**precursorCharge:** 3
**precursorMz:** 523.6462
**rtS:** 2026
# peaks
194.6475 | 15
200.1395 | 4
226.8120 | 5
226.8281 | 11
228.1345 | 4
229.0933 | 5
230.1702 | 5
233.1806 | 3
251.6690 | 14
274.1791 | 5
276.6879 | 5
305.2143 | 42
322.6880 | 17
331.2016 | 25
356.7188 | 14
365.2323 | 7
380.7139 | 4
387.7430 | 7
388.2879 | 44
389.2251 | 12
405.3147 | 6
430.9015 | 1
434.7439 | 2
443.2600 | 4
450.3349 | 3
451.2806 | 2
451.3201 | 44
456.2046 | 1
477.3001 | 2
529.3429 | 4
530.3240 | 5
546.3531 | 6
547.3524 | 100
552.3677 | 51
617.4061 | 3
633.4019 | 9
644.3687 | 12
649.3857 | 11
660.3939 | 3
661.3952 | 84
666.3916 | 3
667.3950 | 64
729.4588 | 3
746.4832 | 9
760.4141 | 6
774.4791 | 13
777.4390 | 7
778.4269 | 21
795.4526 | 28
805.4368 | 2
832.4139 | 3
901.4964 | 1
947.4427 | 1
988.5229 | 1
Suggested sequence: (+304.21)-AERIAGDTK(+304.21)
Probability: 0.95
Chemical formula: C55[13C]14H119N15[15N]4O21
Theoretical neutral mass: 1567.9179 Da
Error: -0.7 ppm
Share of listed intensity explained: 61%
Order not fixed by the main ion series: A1-R3, A5-G6
Labelled peaks: 661.40: b3, 667.40: y3, 552.37: y2, 451.32: y1, 305.21: intact tag, 795.45: y5, 331.20: b3++, 778.43: y5-NH3, 322.69: b3-NH3++, 774.48: b4, 644.37: b3-NH3, 389.23: y5-H2O++, 649.39: y3-H2O, 746.48: a4, 633.40: a3, 777.44: y5-H2O, 387.74: b4++, 276.69: y2++, 443.26: b6-NH3++, 477.30: a2

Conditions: Proteins were subjected to digestion with trypsin. What were the spectra measured on? Orbitrap Fusion Lumos.